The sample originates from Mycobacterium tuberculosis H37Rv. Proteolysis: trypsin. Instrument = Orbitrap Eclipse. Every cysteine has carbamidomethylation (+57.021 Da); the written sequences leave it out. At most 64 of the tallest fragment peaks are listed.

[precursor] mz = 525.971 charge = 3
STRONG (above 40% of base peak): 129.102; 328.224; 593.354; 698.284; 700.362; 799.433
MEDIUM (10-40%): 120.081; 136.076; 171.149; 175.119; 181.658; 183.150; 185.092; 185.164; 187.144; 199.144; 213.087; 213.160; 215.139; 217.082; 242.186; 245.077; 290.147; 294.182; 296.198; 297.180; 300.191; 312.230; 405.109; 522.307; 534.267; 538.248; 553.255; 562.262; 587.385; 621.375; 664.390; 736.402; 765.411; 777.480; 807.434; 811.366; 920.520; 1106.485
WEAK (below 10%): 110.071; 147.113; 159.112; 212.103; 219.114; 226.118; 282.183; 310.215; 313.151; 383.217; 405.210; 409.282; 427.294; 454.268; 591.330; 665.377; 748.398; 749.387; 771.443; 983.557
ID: ARETLEVIAPLAHR
Match confidence: 90%
Mods: none | Chemical formula: C69H118N22O20 | Monoisotopic mass: 1574.8893 Da | Explained intensity: 24% | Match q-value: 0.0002 | Taxon: Mycobacterium tuberculosis | Order not fixed by the main ion series: A1-E6, P10-L11, A12-H13
Peak assignments: imm. H at 110.071 | y1 at 175.119 | int. IAP at 282.183 | y5^2 at 297.180 | y3 at 383.217 | y5 at 593.354 | y6 at 664.390 | b6 at 700.362 | a7 at 771.443 | y7 at 777.480 | b7 at 799.433 | b9 at 983.557